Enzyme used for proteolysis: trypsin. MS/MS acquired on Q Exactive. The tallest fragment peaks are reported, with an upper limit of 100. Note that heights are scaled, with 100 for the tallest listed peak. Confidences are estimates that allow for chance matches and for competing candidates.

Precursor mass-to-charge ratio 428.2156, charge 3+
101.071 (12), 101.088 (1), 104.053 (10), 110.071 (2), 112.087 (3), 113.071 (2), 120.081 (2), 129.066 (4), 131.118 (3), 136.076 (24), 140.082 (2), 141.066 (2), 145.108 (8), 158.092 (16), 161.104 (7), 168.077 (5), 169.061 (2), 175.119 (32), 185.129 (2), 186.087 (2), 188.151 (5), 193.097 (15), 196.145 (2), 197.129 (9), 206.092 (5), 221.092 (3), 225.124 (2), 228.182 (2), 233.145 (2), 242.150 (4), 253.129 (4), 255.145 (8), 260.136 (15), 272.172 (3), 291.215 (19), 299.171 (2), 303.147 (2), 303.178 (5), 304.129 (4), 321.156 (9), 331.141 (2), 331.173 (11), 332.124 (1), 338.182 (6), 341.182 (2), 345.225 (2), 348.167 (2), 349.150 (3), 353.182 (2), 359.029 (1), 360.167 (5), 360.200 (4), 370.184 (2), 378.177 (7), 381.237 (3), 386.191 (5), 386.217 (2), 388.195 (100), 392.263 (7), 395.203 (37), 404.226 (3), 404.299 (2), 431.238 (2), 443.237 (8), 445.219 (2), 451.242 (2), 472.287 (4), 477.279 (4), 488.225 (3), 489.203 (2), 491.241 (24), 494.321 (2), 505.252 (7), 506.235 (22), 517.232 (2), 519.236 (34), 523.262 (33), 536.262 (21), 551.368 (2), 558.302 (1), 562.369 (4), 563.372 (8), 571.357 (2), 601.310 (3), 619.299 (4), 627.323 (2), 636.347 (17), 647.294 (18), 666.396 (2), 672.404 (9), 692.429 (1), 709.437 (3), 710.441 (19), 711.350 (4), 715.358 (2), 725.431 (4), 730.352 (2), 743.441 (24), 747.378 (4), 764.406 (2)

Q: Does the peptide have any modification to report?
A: Yes, this peptide carries an iTRAQ 4-plex tag on the N-terminus.

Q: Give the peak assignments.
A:
| m/z | ion |
|---|---|
| 175.119 | y1 |
| 338.182 | y2 |
| 395.203 | y3 |
| 523.262 | y4 |
| 636.347 | y5 |
| 764.406 | y6 |
| 260.136 | b1 |
| 331.173 | b2 |
| 388.195 | b3 |
| 519.236 | b4 |
| 647.294 | b5 |
| 158.092 | y1-17 |
| 321.156 | y2-17 |
| 378.177 | y3-17 |
| 505.252 | y4-18 |
| 506.235 | y4-17 |
| 747.378 | y6-17 |
| 370.184 | b3-18 |
| 303.178 | a2 |
| 360.200 | a3 |
| 491.241 | a4 |
| 619.299 | a5 |
| 129.066 | int AG |
| 186.087 | int QG |
| 193.097 | int GY-28 |
| 221.092 | int GY |
| 242.150 | int QL |
| 299.171 | int LQG |
| 349.150 | int QGY |
| 101.071 | imm. Q |
| 104.053 | imm. M |
| 112.087 | imm. R-17 |
| 136.076 | imm. Y |
| 145.108 | cleaved tag |

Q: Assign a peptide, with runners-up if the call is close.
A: [iTRAQ4plex]-DAGMQLQGYR
Est. probability: 99%

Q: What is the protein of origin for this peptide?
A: Aspartate aminotransferase, mitochondrial (Got2, P05202), residues 171 to 180.